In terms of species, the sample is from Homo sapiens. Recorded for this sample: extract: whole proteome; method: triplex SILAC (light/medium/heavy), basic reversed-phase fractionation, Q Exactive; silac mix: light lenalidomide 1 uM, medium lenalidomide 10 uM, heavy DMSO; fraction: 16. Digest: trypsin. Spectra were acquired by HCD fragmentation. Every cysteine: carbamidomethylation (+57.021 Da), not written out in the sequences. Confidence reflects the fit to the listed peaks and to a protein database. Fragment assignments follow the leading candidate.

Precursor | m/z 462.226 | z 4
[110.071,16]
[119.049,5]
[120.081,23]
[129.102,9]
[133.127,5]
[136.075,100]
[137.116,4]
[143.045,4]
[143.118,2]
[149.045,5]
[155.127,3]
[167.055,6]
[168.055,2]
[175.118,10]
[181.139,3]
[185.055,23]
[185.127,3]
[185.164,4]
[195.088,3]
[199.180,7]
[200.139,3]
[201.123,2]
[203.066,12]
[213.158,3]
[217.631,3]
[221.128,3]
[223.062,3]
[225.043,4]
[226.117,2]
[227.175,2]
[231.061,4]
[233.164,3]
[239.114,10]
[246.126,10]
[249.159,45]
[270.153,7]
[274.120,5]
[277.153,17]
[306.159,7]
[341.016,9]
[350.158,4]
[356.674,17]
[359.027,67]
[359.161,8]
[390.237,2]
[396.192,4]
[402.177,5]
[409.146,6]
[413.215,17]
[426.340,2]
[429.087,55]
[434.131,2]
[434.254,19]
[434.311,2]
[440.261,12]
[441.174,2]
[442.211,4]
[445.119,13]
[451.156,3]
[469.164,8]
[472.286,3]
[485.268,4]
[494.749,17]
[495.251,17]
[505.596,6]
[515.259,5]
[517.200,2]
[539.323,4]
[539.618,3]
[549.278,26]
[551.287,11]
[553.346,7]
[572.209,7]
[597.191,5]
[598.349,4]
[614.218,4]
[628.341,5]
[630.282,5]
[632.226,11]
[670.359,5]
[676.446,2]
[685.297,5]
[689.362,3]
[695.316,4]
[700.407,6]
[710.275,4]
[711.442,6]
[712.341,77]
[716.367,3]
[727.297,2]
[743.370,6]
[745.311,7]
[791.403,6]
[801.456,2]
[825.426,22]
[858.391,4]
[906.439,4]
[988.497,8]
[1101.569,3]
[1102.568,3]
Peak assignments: imm(H) (110.071); imm(Y) (136.075); y1 (175.118); int(LL-CO) (199.180); a2 (203.066); y3++ (217.631); int(LL) (227.175); b2 (231.061); int(TH) (239.114); int(YL-CO) (249.159); int(YL) (277.153); y2 (306.159); y5++ (356.674); int(YLL) (390.237); int(THY) (402.177); y6++ (413.215); y3 (434.254); b4-H2O (451.156); b4 (469.164); y7++ (494.749); y7++ isotope (495.251); y11+++ (505.596); int(THYL) (515.259); int(DTHY) (517.200); y4 (549.278); y8++ (551.287); b5-H2O (614.218); b5 (632.226); y10++ (689.362); y5-NH3 (695.316); y5 (712.341); b6-H2O (727.297); b6 (745.311); y6 (825.426); b7 (858.391); y7 (988.497); y8 (1101.569); y8 isotope (1102.568)
Peptide matches:
* DDTHYLLYIYDKMR, probability 0.99
Molecular formula: C84H124N20O25S
Monoisotopic mass: 1844.8767 Da
Matched intensity: 55%
Protein: Exosome complex component 10 (EXOSC10, Q01780)
Location: 439-452
Species: Homo sapiens
Neutral mass: 1844.875 Da